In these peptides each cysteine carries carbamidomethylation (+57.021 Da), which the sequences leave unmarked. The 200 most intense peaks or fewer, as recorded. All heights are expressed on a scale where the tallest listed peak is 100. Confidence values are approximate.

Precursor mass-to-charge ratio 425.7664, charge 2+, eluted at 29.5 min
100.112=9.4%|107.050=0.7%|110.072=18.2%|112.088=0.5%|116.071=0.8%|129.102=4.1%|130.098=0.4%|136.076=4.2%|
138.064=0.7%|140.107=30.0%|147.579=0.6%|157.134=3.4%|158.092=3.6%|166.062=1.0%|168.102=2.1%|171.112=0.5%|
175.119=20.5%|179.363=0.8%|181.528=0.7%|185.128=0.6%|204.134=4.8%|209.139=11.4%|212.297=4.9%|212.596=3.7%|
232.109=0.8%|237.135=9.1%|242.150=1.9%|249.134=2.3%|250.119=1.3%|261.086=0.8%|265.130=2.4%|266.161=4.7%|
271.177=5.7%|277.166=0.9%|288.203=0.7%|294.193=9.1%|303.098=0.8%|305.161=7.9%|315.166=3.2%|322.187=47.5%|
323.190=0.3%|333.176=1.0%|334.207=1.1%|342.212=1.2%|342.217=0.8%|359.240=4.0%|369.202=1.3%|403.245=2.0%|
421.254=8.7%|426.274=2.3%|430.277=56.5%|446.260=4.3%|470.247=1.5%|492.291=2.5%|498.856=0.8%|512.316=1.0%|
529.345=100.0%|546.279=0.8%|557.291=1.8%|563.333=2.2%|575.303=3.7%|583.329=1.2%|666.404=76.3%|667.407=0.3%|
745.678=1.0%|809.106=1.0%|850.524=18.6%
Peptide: K(prop)HVAALR
Match confidence: 80%
Competing matches: (prop)-KHVAALR (confidence 10%)
Measured neutral mass: 849.518 Da
Assignments under the best match:
110.072 → imm(H)
112.088 → imm(R-17)
157.134 → a1
158.092 → y1-17
171.112 → internal VA
175.119 → y1
185.128 → internal AL
209.139 → internal HV-28
237.135 → internal HV
242.150 → internal VAA
271.177 → y2-17
288.203 → y2
294.193 → a2
305.161 → b2-17
322.187 → b2
323.190 → b2 13C
342.212 → y3-17
359.240 → y3
403.245 → b3-18
421.254 → b3
430.277 → y4
492.291 → b4
512.316 → y5-17
529.345 → y5
563.333 → b5
666.404 → y6
667.407 → y6 13C
850.524 → parent

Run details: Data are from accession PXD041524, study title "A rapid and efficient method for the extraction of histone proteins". Sample source (organism): Saccharomyces cerevisiae. Digestion enzyme: trypsin. MS used: Q Exactive HF.